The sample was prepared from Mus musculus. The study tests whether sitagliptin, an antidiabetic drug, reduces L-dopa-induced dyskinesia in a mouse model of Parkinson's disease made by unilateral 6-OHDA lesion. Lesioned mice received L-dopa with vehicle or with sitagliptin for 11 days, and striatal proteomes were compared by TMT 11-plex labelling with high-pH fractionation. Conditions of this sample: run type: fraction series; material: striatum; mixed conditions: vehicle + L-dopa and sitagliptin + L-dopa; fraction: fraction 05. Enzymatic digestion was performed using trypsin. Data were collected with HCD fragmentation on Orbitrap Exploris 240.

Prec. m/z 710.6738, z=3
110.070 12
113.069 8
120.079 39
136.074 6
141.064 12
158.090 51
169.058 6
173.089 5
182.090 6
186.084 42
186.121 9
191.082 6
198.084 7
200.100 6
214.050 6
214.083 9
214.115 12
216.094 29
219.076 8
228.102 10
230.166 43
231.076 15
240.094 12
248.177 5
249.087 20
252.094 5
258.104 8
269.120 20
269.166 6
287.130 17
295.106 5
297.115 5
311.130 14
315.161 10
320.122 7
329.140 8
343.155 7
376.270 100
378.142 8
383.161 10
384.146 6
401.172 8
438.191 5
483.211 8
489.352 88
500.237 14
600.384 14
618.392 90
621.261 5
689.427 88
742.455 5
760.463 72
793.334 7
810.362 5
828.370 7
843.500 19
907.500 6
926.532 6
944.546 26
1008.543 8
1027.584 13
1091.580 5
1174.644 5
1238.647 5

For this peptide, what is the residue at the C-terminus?
Lysine (K)

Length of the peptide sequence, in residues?
A total of 17 residues.

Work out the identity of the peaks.
120.079: F immonium
158.090: a2
169.058: b2-NH3
173.089: int AT
186.084: b2
186.121: int NV-CO
191.082: int M[Oxidation]A-CO
198.084: int TN-H2O
214.115: int NV
216.094: int TN
219.076: int M[Oxidation]A
230.166: cleaved tag
231.076: int TM[Oxidation]-H2O
240.094: int EQ-H2O
249.087: int TM[Oxidation]
258.104: int EQ
269.120: b3-H2O
287.130: b3
315.161: int TNV
320.122: int TM[Oxidation]A
343.155: int NVE
376.270: y1
383.161: b4-H2O
384.146: b4-NH3
401.172: b4
483.211: b5-NH3
489.352: y2
500.237: b5
600.384: y3-H2O
618.392: y3
689.427: y4
742.455: y5-H2O
760.463: y5
843.500: y6-CH4SO
907.500: y6
944.546: y7-CH4SO
1008.543: y7

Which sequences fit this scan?
NATNVEQSFMTM[Oxidation]AAEIK[TMT6plex] (98%)

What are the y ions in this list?
y1, y2, y3, y4, y5, y6 and y7.

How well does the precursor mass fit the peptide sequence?
We calculate m/z 710.6851, so the error is -16.0 ppm.

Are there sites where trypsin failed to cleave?
Zero.

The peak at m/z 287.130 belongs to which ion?
The annotation at m/z 287.130 is b3, which stands for the first 3 residues (NAT), charge 1+.